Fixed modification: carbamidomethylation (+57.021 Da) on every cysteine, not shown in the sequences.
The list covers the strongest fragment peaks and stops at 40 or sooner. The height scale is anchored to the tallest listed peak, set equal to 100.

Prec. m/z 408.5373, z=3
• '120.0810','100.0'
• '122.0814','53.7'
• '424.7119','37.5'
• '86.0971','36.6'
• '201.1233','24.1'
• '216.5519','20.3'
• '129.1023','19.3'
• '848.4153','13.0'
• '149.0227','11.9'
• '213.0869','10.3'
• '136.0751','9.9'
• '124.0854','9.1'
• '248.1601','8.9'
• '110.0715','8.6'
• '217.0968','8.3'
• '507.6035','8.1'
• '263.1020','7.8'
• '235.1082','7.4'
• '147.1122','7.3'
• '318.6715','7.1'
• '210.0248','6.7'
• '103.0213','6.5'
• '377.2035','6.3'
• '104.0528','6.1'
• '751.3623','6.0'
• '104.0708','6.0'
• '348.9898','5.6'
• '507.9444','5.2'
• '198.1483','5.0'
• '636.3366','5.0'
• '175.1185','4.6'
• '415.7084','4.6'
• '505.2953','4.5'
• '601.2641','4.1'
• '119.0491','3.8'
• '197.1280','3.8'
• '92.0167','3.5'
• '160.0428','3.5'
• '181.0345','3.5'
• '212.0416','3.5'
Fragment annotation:
147.1122,y1
248.1601,y2
377.2035,y3
505.2953,y4
636.3366,y5
318.6715,y5^2
751.3623,y6
848.4153,y7
424.7119,y7^2
263.1020,b2
129.1023,y1-H2O
415.7084,y7-H2O^2
235.1082,a2
213.0869,internal PD
601.2641,internal PDMKE
86.0971,imm(L/I)
104.0528,imm(M)
120.0810,imm(F)
Peptide: FDLPDMKETK
ID confidence: near certain, 99%
PTMs: none | Formula: C54H86N12O18S | Calculated monoisotopic mass: 1222.5904 Da | Precursor mass error: -0.2 ppm | Matched intensity: 58% | Bond coverage: 8 of 9 | Species: Homo sapiens

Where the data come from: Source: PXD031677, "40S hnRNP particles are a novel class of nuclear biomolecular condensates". Sample origin: Homo sapiens. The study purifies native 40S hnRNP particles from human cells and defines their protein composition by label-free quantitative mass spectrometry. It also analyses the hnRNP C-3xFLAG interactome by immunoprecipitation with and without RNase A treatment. enzyme=trypsin.